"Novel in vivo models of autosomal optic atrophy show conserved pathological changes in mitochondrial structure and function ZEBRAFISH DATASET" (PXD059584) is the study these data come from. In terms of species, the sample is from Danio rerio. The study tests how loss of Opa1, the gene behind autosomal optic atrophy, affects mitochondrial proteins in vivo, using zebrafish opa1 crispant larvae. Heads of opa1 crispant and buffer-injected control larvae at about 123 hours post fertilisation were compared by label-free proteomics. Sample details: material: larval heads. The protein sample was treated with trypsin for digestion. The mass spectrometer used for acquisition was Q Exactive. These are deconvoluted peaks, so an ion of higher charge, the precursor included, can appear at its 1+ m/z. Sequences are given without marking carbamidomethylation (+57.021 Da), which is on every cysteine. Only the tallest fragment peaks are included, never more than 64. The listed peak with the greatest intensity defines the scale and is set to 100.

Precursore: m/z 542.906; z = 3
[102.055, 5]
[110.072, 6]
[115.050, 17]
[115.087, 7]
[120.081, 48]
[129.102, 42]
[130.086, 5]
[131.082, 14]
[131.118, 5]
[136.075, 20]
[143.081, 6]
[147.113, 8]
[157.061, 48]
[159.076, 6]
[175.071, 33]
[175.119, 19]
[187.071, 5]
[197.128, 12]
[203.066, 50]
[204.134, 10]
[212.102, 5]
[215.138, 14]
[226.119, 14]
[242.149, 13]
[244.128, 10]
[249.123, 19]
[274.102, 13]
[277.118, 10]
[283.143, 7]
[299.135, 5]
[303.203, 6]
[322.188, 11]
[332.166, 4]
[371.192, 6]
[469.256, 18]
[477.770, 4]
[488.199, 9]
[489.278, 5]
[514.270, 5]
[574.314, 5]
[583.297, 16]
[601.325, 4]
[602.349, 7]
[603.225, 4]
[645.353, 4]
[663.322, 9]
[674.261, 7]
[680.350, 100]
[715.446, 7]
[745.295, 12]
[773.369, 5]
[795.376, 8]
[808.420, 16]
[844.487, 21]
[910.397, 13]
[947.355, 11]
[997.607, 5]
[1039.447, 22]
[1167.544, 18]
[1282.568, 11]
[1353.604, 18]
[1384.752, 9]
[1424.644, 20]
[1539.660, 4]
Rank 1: SDAADKEDDPNFFR (0.99)
Chemical formula: C69H99N19O27; Theoretical neutral mass: 1625.6958 Da; Bonds covered: 13 of 13; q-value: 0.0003; Order not shown by the fragments: none
Assignments:
y5+	680.35
b2+	203.07
immonium F	120.08
a2+	175.07
y8+	1039.45
y12+	1424.64
y1+	175.12
y3+	469.26
y9+	1167.54
y11+	1353.60
y4+	583.30
y7+	910.40
b3+	274.10
b9+	947.36
y2+	322.19
y10+	1282.57
int DK	244.13
int DKED	488.20
y5-NH3+	663.32
y6+	795.38
int AA-CO	115.09
int DA-CO	159.08
int AA	143.08
immonium E	102.06
int DA	187.07
int PN	212.10
y5-NH3++	332.17
y13+	1539.66